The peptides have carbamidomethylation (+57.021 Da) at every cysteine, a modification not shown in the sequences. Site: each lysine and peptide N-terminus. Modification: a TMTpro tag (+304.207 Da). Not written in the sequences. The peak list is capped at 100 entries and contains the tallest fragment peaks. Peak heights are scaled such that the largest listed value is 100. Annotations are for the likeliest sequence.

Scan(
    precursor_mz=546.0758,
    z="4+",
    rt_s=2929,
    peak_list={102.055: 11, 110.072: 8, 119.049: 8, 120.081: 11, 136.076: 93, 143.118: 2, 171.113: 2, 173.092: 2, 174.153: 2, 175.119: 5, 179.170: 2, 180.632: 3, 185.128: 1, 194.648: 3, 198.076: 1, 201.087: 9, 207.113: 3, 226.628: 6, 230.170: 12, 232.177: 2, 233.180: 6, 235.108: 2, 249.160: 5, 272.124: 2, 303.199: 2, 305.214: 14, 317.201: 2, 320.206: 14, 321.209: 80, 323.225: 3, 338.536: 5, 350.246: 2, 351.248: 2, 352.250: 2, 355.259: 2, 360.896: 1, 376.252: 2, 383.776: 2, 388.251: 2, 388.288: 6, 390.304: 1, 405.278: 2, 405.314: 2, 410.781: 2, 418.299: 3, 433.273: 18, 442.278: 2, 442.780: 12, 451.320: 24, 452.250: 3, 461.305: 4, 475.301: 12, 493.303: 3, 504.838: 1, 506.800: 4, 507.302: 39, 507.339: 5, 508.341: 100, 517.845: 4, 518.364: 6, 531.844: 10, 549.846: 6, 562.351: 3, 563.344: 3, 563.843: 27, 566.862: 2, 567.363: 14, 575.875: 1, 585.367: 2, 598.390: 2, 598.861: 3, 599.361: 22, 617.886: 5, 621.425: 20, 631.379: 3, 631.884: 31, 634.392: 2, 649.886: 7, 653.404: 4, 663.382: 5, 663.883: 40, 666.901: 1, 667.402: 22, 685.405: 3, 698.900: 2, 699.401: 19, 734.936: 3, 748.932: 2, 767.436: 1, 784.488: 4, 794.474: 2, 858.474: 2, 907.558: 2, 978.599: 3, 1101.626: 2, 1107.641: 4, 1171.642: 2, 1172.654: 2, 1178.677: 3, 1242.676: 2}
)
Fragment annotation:
- 451.32: y1 +K
- 508.34: y2 +G
- 621.43: y3 +L
- 784.49: y4 +Y
- 452.25: b1 +M[+15.9949]
- 442.78: b2 2+ +K
- 507.30: b3 2+ +E
- 563.84: b4 2+ +I
- 599.36: b5 2+ +A
- 663.88: b6 2+ +E
- 699.40: b7 2+ +A
- 143.12: int(LG-CO)
- 171.11: int(LG)
- 173.09: int(AE-CO)
- 185.13: int(IA)
- 201.09: int(AE)
- 207.11: int(AY-CO)
- 235.11: int(AY)
- 272.12: int(AEA)
- 562.35: int(KE)
- 102.06: immonium E
- 136.08: immonium Y
- 305.21: cleaved tag
Leading candidate: M[+15.9949]KEIAEAYLGK
Estimated probability: 99%
Modified residues: oxidation on M1
Molecular formula: C80[13C]21H168N16[15N]6O27S
Theoretical neutral mass: 2180.2697 Da
Mass error: +2.0 ppm
Share of listed intensity explained: 52%
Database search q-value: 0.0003
Source protein: Heat shock cognate 71 kDa protein (HSPA8, P11142)
Position in protein: 127-137
Precursor neutral mass: 2180.274 Da

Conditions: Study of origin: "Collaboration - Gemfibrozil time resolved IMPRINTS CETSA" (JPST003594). In terms of species, the sample is from Homo sapiens. Sample details: strain: PC3; fraction: 18. Digested with trypsin. Tandem mass spectra were obtained on Q Exactive by means of HCD fragmentation.